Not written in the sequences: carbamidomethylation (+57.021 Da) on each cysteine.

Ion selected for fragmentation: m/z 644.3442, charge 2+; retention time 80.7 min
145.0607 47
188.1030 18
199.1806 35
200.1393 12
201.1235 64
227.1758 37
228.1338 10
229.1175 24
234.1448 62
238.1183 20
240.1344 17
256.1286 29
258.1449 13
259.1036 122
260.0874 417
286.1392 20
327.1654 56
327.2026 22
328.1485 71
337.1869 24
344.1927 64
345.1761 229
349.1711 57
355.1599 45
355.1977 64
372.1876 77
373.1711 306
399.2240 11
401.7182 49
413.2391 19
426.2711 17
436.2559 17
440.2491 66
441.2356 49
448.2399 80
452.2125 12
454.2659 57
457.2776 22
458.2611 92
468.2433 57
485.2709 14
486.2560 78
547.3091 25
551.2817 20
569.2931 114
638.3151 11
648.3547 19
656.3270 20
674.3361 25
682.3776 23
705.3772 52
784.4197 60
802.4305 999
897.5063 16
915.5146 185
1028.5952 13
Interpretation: SGN(deam)ILPGTVVDSK, 0.99
Modifications: deamidation on N3; Formula: C55H94N14O21; Theoretical neutral mass: 1286.6718 Da; Error: +1.6 ppm; Explained intensity: 81%; Cleavages seen: 10 of 12; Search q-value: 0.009; Neutral mass: 1286.674 Da; Stretches of unproven order: S1-G2, S12-K13
Peaks accounted for: b2 at 145.0607, IL-CO internal at 199.1806, TV internal at 201.1235, IL internal at 227.1758, N(deam)I internal at 229.1175, y2 at 234.1448, PGT-H2O internal at 238.1183, GTV-H2O internal at 240.1344, PGT internal at 256.1286, GTV internal at 258.1449, b3 at 260.0874, GN(deam)I internal at 286.1392, a4 at 345.1761, y3 at 349.1711, b4-H2O at 355.1599, PGTV internal at 355.1977, b4 at 373.1711, GN(deam)IL internal at 399.2240, y8++ at 401.7182, y4 at 448.2399, PGTVV internal at 454.2659, y9++ at 458.2611, b5-H2O at 468.2433, b5 at 486.2560, y5 at 547.3091, PGTVVD internal at 569.2931, y6 at 648.3547, y7 at 705.3772, y8-H2O at 784.4197, y8 at 802.4305, y9-H2O at 897.5063, y9 at 915.5146, y10 at 1028.5952

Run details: Material from Arabidopsis thaliana was analysed. Conditions of this sample: extract: in-gel trypsin digest. The peptides result from digestion with trypsin. Instrument of acquisition: Q Exactive.